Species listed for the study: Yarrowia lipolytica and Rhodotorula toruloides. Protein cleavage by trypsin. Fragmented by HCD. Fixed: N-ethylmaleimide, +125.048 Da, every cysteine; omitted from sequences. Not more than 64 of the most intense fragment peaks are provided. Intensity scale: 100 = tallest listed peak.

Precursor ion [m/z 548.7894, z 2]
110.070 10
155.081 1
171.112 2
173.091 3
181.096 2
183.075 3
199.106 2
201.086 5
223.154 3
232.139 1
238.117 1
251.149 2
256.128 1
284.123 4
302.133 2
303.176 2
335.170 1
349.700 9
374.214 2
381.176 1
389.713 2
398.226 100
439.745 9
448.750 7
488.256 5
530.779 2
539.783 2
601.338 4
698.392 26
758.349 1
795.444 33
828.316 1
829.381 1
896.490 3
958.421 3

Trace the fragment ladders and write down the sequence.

The neutral mass calculated from the precursor m/z 548.7894 and charge 2+ is 1095.564 Da.

In the y series, reading runs from the C-terminus and begins at water plus a proton (19.018):
y2 232.139: +213.121 = a gap (could be G + R, or N + V, in either order)
y3 303.176: +71.037 = A
y4 374.214: +71.038 = A
y5 488.256: +114.042 = N
y6 601.338: +113.082 = L/I
y7 698.392: +97.054 = P
y8 795.444: +97.052 = P
y9 896.490: +101.046 = T
Subtracting the last y ion from MH+: 200.08 = a gap (could be A + E, in either order)

b ions in order from the N-terminus, measured from a proton (1.007):
b2 201.086: +200.079 = a gap (could be A + E, in either order)
b3 302.133: +101.047 = T

These singly charged ions give only part of the sequence: (200.079 Da)TPPLNAA(213.121 Da). Leu and Ile weigh the same, so both are written L.

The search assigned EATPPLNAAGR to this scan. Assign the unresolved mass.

- EA: calculated 200.080, observed 200.079
- GR: calculated 213.123, observed 213.121
Peptide mass: 1095.567 Da (calculated).

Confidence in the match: near certain, 99%
Interpreted peaks: 398.226 (y8++); 795.444 (y8); 698.392 (y7); 439.745 (y9-H2O++); 349.700 (y7++); 448.750 (y9++); 201.086 (b2); 488.256 (y5); 284.123 (b3-H2O); 601.338 (y6); 173.091 (a2); 896.490 (y9); 183.075 (b2-H2O); 302.133 (b3); 171.112 (internal TP-CO); 374.214 (y4); 539.783 (p-H2O++); 181.096 (internal TP-H2O); 303.176 (y3); 199.106 (internal TP); 389.713 (y8-NH3++); 232.139 (y2); 381.176 (b4-H2O)